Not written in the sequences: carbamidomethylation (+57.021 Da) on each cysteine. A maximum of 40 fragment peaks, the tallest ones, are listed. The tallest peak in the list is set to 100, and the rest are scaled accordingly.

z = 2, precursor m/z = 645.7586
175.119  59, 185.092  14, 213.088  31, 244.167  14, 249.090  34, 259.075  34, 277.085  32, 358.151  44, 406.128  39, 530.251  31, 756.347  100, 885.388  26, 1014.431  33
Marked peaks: 175.119 = y1+ | 213.088 = b2-CH4SO+ | 249.090 = a2+ | 259.075 = b2-H2O+ | 277.085 = b2+ | 406.128 = b3+ | 530.251 = y4+ | 756.347 = y6+ | 885.388 = y7+ | 1014.431 = y8+
Proposed peptide: M[Oxidation]EEEPEHMSR
Estimated confidence: 99%
Lower-ranked matches: none close
Modified residues: oxidation on M1; Formula: C50H79N15O21S2; Calculated monoisotopic mass: 1289.5016 Da; Intensity explained: 85%; Bonds covered: 5 of 9; Protein: Cell growth regulator with EF hand domain protein 1 (CGREF1, F6RYJ8)

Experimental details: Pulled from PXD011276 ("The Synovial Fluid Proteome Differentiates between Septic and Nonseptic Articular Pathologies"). Origin (species): Equus caballus. Sample conditions: material: synovial fluid; health: healthy; collection: post mortem, abattoir; extract: ProteoMiner low-abundance protein enrichment, on-bead tryptic digest. Enzyme: trypsin. Source instrument: Q Exactive.